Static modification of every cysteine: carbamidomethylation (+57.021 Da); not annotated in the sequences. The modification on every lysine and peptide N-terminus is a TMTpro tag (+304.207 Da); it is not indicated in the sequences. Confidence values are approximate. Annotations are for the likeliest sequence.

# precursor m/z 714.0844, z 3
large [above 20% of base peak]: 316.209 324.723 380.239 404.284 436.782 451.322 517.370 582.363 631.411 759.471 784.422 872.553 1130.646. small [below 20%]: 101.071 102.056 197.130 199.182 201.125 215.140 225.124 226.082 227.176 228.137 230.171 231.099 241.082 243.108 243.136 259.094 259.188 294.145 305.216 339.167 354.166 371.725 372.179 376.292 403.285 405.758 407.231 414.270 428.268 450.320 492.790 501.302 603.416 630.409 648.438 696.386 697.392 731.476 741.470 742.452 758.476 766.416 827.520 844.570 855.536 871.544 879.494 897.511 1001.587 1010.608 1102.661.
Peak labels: 451.322 -> y1 | 582.363 -> y2 | 697.392 -> y3 | 784.422 -> y4 | 897.511 -> y5 | 404.284 -> b1 | 517.370 -> b2 | 631.411 -> b3 | 759.471 -> b4 | 872.553 -> b5 | 1001.587 -> b6 | 1130.646 -> b7 | 766.416 -> y4-H2O | 879.494 -> y5-H2O | 741.470 -> b4-H2O | 742.452 -> b4-NH3 | 855.536 -> b5-NH3 | 376.292 -> a1 | 603.416 -> a3 | 731.476 -> a4 | 199.182 -> internal LL-CO | 201.125 -> internal LS | 215.140 -> internal LE-CO | 225.124 -> internal LE-H2O | 227.176 -> internal LL | 228.137 -> internal LN | 231.099 -> internal EE-CO | 241.082 -> internal EE-H2O | 243.108 -> internal NQ | 243.136 -> internal LE | 259.094 -> internal EE | 354.166 -> internal LEE-H2O | 372.179 -> internal LEE | 101.071 -> imm Q | 102.056 -> imm E | 305.216 -> intact tag
Leading candidate: VLNQLEELLSDMK (prob. 90%)
Chemical formula: C82[13C]14H164N18[15N]4O29S; Intensity explained: 72%; Cleavages seen: 12 of 12; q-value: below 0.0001; Neutral mass: 2139.231 Da

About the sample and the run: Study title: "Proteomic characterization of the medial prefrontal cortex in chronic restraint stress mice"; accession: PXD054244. The sample derives from Mus musculus. Sample conditions: material: medial prefrontal cortex. Peptides were generated by digestion with trypsin. Data acquired on Orbitrap Fusion Lumos.